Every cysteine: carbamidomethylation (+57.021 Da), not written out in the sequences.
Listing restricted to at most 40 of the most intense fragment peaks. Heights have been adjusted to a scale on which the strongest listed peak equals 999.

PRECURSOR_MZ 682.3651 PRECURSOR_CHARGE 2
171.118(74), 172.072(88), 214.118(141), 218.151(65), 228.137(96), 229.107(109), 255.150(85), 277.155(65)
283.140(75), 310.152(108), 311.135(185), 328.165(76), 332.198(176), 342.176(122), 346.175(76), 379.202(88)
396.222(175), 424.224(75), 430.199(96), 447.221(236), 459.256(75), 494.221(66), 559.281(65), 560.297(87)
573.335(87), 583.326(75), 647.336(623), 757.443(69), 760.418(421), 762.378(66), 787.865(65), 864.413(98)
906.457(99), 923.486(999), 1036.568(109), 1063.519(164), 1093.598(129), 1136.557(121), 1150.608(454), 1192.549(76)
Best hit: VNGGIYLSIDNAK [confident, 98%]
Mods: none
Formula: C60H98N16O20
Calculated monoisotopic mass: 1362.7143 Da
Precursor error: +1.0 ppm
Share of listed intensity explained: 72%
Cleavages seen: 10 of 12
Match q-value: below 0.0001
Neutral mass: 1362.716 Da
Residues the ladder does not order: V1-N2, A12-K13
Marked peaks:
- y2, 218.15
- y3, 332.20
- y4, 447.22
- y5, 560.30
- y6, 647.34
- y7, 760.42
- y8, 923.49
- y9, 1036.57
- y10, 1093.60
- y11, 1150.61
- b2, 214.12
- b4, 328.17
- y4-NH3, 430.20
- y8-NH3, 906.46
- b4-H2O, 310.15
- b4-NH3, 311.14
- b5-NH3, 424.22
- int(NG), 172.07
- int(GGI), 228.14
- int(IY), 277.16
- int(NGGI), 342.18

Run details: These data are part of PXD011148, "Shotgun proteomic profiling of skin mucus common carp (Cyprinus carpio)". Sample species: Cyprinus carpio. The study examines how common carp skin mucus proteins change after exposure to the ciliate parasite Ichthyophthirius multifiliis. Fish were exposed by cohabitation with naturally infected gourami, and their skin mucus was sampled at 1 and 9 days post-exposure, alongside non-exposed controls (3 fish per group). Sample details: material: skin mucus; treatment: non-exposed control; group: non-exposed control. The enzyme used for digestion was trypsin. Source instrument: TripleTOF 5600.